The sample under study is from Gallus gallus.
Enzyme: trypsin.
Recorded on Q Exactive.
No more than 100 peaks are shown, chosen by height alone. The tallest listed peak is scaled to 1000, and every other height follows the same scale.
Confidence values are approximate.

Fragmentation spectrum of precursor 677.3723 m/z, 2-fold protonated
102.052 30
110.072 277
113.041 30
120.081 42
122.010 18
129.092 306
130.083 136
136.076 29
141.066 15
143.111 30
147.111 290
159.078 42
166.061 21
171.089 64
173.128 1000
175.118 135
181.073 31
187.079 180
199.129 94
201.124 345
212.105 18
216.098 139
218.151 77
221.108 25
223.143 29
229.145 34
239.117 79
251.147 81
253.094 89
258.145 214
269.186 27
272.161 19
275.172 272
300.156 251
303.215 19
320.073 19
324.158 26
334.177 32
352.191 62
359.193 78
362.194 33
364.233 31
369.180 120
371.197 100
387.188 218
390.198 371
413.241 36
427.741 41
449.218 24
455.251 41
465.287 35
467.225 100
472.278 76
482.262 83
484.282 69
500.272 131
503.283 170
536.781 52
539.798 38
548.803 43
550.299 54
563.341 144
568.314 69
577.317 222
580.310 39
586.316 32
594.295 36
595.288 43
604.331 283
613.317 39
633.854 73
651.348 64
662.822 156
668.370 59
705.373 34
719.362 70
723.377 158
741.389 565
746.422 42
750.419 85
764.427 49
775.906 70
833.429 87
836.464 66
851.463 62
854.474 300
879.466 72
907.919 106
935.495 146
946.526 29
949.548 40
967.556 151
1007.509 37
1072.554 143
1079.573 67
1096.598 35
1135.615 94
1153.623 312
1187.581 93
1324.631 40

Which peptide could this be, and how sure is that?
SLGELIHTLN[Deamidated]GAK
Est. probability: 99%

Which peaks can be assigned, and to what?
110.07: imm H | 147.11: y(1)+ | 173.13: a(2)+ | 201.12: b(2)+ | 218.15: y(2)+ | 258.15: b(3)+ | 275.17: y(3)+ | 300.16: internal LGE | 359.19: a(4)+ | 362.19: y(7)-H2O++ | 364.23: internal LIH | 369.18: b(4)-H2O+ | 371.20: y(7)++ | 387.19: b(4)+ | 390.20: y(4)+ | 413.24: internal LGEL | 427.74: y(8)++ | 467.23: internal HTLN[Deamidated] | 472.28: a(5)+ | 482.26: b(5)-H2O+ | 484.28: y(9)++ | 500.27: b(5)+ | 503.28: y(5)+ | 539.80: y(10)-H2O++ | 548.80: y(10)++ | 568.31: y(11)-H2O++ | 577.32: y(11)++ | 586.32: y(6)-H2O+ | 604.33: y(6)+ | 633.85: y(12)++ | 668.37: precursor-H2O++ | 723.38: y(7)-H2O+ | 741.39: y(7)+ | 750.42: b(7)+ | 836.46: y(8)-H2O+ | 851.46: b(8)+ | 854.47: y(8)+ | 949.55: y(9)-H2O+ | 967.56: y(9)+ | 1079.57: b(10)+ | 1096.60: y(10)+ | 1135.62: y(11)-H2O+ | 1153.62: y(11)+